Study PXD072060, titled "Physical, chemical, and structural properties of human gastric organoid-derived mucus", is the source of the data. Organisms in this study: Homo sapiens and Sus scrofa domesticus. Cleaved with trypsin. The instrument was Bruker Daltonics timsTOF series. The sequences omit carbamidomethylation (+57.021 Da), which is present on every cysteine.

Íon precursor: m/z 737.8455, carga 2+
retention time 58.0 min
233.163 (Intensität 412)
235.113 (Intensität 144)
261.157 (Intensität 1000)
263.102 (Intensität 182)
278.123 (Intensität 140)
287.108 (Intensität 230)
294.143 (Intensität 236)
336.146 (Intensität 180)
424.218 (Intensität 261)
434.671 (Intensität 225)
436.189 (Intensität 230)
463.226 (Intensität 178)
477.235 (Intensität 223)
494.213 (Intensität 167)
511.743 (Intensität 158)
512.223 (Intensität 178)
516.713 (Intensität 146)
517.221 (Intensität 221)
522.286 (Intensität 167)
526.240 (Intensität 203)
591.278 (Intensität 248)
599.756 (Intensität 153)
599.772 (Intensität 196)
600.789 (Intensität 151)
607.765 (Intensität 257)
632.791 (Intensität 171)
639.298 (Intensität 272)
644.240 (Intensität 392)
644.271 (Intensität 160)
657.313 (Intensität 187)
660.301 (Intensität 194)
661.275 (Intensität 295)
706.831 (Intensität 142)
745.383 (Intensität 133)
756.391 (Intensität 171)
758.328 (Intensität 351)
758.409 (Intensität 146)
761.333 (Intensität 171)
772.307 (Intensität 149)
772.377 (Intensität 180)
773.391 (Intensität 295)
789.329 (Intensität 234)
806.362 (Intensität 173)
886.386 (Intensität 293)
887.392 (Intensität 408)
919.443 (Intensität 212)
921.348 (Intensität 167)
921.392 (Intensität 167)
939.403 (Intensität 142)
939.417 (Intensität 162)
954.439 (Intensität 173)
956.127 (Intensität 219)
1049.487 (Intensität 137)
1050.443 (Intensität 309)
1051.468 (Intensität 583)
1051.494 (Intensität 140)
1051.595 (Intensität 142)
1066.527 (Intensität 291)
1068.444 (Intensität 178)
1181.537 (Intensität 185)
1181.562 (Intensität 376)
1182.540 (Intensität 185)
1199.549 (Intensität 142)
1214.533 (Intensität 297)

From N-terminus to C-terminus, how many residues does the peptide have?
The peptide is 11 residues long.

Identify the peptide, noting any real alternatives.
IFYPHNFFDQF, probability 98%

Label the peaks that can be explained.
261.157 (b2), 1051.468 (y8), 233.163 (a2), 758.328 (internal PHNFFD), 1214.533 (y9), 1066.527 (b8), 424.218 (b3), 607.765 (y9²⁺), 591.278 (b9²⁺), 294.143 (y2), 517.221 (y8-H2O²⁺), 919.443 (b7), 526.240 (y8²⁺), 1181.537 (b9), 1182.540 (b9 13C), 772.377 (b6), 512.223 (internal YPHN), 1049.487 (b8-NH3)

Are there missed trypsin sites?
None.